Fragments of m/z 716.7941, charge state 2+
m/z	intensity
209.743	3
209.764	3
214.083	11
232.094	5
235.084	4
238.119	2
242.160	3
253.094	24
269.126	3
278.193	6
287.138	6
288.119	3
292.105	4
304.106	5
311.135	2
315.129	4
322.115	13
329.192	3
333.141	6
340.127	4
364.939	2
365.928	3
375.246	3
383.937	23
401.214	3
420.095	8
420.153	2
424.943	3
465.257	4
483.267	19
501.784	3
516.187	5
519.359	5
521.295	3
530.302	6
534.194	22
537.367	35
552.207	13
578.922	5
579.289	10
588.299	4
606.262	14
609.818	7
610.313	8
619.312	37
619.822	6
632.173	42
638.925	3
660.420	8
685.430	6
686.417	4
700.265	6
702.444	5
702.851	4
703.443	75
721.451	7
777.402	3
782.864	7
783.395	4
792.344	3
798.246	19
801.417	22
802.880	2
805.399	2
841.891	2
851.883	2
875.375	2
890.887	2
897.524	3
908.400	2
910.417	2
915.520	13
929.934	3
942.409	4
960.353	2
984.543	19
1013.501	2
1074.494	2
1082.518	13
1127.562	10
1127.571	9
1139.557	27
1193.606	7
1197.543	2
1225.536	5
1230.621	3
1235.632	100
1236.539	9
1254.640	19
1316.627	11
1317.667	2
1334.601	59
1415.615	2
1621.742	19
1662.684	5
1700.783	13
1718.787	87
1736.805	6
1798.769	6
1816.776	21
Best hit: HDS(ph)PDPS(ph)PPR(+6)R(+6)
How sure: 0.99
Modified residues: phosphorylation on S3, phosphorylation on S7, a heavy SILAC label on R10 and a heavy SILAC label on R11; Theoretical neutral mass: 1431.5736 Da; Error: +0.0 ppm; Explained intensity: 28%; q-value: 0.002; Neutral mass: 1431.574 Da; Order not shown by the fragments: H1-D2, P4-D5, P6-S7, P8-R11
Marked peaks: b2-18 (235.084), b2 (253.094), b3-98 (322.115), y6^2 (401.214), b3 (420.095), y4-18 (519.359), b5-98 (534.194), y4 (537.367), b5 (632.173), y6-98 (703.443), b7-98 (798.246), y6 (801.417), y8-98 (915.520), y8 (1013.501), y9-98 (1082.518), y10-98 (1197.543)

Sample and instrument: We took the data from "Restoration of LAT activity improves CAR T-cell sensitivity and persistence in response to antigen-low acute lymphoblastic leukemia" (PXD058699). Sample species: Homo sapiens. The protease here was trypsin. Instrument for these spectra: Q Exactive HF-X. Fragments with a clear isotope pattern were recalculated as singly charged ions.